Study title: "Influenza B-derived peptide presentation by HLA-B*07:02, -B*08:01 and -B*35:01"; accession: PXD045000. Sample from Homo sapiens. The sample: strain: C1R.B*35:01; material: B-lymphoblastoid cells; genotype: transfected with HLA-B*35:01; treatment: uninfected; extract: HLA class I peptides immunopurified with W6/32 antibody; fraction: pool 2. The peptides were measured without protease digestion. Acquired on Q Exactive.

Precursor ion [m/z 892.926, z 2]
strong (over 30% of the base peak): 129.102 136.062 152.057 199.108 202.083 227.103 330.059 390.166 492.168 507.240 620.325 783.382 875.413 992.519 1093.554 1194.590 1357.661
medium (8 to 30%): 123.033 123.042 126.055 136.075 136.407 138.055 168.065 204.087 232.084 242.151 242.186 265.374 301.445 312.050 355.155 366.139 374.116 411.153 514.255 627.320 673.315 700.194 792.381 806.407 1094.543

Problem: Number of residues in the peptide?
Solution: Peptide length = 16 residues.

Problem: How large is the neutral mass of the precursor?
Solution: 1783.837 Da, which is the difference m/z − 1.00728 multiplied by 2.

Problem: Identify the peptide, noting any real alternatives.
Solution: SNPEYTTVSWLKDGTS 0.99

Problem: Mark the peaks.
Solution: y(5) (507.240); y(6) (620.325); y(7) (806.407); y(9) (992.519); y(10) (1093.554); y(11) (1194.590); y(12) (1357.661); y(14)^2+ (792.381); b(2) (202.083); y(8)-18 (875.413); y(14)-18^2+ (783.382); b(4)-17 (411.153); int(PE-28) (199.108); int(PE) (227.103); int(LK) (242.186); int(PEY) (390.166); imm. Y (136.075)